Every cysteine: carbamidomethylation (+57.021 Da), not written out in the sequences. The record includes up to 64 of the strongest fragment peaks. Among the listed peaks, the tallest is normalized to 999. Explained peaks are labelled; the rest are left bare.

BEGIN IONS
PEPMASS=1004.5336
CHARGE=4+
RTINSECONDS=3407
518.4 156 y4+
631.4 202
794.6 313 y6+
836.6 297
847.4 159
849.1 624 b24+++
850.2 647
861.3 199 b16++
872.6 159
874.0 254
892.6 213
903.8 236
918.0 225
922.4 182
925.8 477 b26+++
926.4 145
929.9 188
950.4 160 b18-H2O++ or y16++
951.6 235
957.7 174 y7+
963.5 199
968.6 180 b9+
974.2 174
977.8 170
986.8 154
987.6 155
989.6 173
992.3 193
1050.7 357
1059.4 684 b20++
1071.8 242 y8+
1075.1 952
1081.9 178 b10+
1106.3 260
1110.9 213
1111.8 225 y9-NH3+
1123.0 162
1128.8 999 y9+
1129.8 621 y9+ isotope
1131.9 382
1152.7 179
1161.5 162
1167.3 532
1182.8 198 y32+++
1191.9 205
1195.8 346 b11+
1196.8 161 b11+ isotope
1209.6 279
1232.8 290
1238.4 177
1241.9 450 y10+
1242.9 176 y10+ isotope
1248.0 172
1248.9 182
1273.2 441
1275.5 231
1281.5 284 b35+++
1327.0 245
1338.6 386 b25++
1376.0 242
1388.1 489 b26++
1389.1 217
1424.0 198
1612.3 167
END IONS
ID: ILMLAAQNILNPKDGKPVVTPSQDMVLGNYYLTLER 90%
Formula: C180H296N46O53S2
Calculated monoisotopic mass: 4014.1322 Da
Intensity explained: 42%
Taxon: Bacillus subtilis
Precursor neutral mass: 4014.105 Da
Residues whose order the peaks leave open: I1-L4, A5-I9, P12-K16, P17-T20, P21-D24, Y31-L32, T33-E35

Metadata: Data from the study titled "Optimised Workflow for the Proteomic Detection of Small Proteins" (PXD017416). Species: Bacillus subtilis subsp. subtilis str. 168. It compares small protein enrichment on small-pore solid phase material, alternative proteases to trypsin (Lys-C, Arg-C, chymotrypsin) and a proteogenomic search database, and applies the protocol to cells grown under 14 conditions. The sample: strain: 168 trp+; material: cells (intracellular proteins); extract: Arg-C digest; method: LTQ Orbitrap Elite, CID. Cleavage enzyme: trypsin. Fragmentation was carried out by CID. The fragment scans are low resolution (about ±0.5 m/z).